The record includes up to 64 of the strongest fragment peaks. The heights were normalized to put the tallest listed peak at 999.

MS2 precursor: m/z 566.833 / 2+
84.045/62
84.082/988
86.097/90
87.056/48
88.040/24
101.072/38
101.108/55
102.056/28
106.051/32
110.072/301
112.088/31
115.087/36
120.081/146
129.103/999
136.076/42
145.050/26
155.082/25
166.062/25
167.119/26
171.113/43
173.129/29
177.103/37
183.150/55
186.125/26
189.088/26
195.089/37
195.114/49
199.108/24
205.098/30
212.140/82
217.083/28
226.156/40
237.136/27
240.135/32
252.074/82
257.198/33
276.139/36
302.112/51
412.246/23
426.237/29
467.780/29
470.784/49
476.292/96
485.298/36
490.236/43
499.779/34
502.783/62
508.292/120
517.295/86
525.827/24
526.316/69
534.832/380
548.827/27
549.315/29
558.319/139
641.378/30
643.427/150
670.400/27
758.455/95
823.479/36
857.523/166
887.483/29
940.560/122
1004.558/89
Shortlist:
1) KM(ox)VDLRGAKV - secure, 99%
Chemical formula: C48H89N15O14S
Calculated monoisotopic mass: 1131.6434 Da
Bonds covered: 6 of 9
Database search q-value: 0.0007
Protein match: Dachshund homolog 1 (DACH1, Q9UI36)
Location: 189-198
Taxon: Homo sapiens
Labelled peaks: imm K-NH3 84.08; imm L/I 86.10; imm D 88.04; a1 101.11; imm R-NH3 112.09; b2-CH4SO 212.14; b2 276.14; b4-CH4SO 426.24; y9-CH4SO(2+) 470.78; b4 490.24; b9-NH3(2+) 499.78; y9(2+) 502.78; b9(2+) 508.29; p-CH4SO(2+) 534.83; p-NH3(2+) 558.32; y6 643.43; y7 758.46; b8-CH4SO 823.48; y8 857.52; b8 887.48; y9-CH4SO 940.56; y9 1004.56

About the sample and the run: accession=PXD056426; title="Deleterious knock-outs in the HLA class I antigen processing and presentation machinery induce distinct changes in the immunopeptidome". Sample origin: Homo sapiens. The study examines how knocking out single genes of the HLA class I antigen processing and presentation machinery (B2M, TAP1, TAP2, TAPBP, IRF2, PDIA3, ERAP1, GANAB, SPPL3, CANX, CALR) in isogenic HAP1 cells changes the presented immunopeptidome compared with wild type cells. Three biological replicates per clone were immunoprecipitated for HLA-I peptides and measured by DDA and DIA, alongside shotgun proteomics. Recorded for this sample: strain: HAP1; material: cultured cells; extract: HLA class I immunopeptides (W6/32 immunoprecipitation). Data were acquired on peptides that had not been treated with a protease. The fragmentation method was HCD, and the measurements were made on Q Exactive HF.